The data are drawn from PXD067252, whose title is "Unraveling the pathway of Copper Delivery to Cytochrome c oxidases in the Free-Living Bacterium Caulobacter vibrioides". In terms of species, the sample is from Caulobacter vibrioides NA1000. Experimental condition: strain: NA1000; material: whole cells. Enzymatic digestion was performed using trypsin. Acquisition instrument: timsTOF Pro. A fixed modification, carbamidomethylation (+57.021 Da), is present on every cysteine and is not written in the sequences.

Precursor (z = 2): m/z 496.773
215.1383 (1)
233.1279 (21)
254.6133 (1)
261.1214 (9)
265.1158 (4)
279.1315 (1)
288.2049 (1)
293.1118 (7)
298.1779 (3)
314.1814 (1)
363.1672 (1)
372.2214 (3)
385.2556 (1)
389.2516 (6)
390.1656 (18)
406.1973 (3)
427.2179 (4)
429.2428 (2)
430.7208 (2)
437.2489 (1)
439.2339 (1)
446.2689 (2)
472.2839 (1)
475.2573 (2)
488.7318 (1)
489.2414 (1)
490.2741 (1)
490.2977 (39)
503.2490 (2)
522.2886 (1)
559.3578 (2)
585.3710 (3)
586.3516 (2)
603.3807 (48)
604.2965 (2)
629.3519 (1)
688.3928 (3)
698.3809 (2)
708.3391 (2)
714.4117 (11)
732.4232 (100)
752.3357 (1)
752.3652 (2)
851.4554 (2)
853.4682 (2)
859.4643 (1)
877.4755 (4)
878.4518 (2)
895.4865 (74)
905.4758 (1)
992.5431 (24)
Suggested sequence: PYEITTLR
Est. probability: 99%
Formula: C45H73N11O14
Intensity explained: 89%
Peak assignments:
732.42,y6
895.49,y7
603.38,y5
490.30,y4
992.54,precursor
233.13,a2
390.17,b3
714.41,y6-H2O
261.12,b2
293.11,int. YE
389.25,y3
877.48,y7-H2O
265.12,int. YE-CO
585.37,y5-H2O
372.22,y3-NH3
406.20,int. YEI
503.25,b4
878.45,y7-NH3
604.30,b5
586.35,y5-NH3
475.26,a4
215.14,int. IT
472.28,y4-H2O
288.20,y2